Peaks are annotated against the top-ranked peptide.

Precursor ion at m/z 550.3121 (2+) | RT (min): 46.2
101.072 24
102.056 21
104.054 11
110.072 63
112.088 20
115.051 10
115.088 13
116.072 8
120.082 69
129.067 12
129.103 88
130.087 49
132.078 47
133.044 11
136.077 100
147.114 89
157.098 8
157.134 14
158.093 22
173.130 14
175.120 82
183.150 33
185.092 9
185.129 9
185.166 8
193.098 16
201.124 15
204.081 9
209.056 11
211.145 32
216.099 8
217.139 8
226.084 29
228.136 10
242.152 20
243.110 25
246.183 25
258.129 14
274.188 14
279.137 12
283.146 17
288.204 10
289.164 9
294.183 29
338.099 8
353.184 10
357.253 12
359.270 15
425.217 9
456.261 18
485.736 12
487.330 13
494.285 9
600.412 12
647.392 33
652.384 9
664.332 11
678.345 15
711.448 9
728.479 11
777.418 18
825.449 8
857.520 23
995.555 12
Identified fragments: 101.072 imm. Q, 102.056 imm. E, 129.103 y1-H2O, 130.087 y1-NH3, 147.114 y1, 226.084 b2-NH3, 243.110 b2, 246.183 y2, 359.270 y3, 487.330 y4, 600.412 y5, 711.448 y6-NH3, 728.479 y6, 857.520 y7
Leading candidate: NQEQLQIVK
Reliability: 99%
Formula: C47H82N14O16; Calculated mass: 1098.6033 Da; Error: +5.7 ppm; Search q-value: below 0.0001; Protein: Prefoldin subunit 3 (CAALFM_C305120CA, A0A1D8PK48); Protein's organism: Candida albicans; Stretches of unproven order: N1-Q2

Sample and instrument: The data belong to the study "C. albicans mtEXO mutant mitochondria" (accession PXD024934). The sample was sourced from Candida albicans. Sample details: material: isolated mitochondria; extract: FASP trypsin digest. Digestion protease: trypsin. Measured on LTQ Orbitrap Elite (HCD).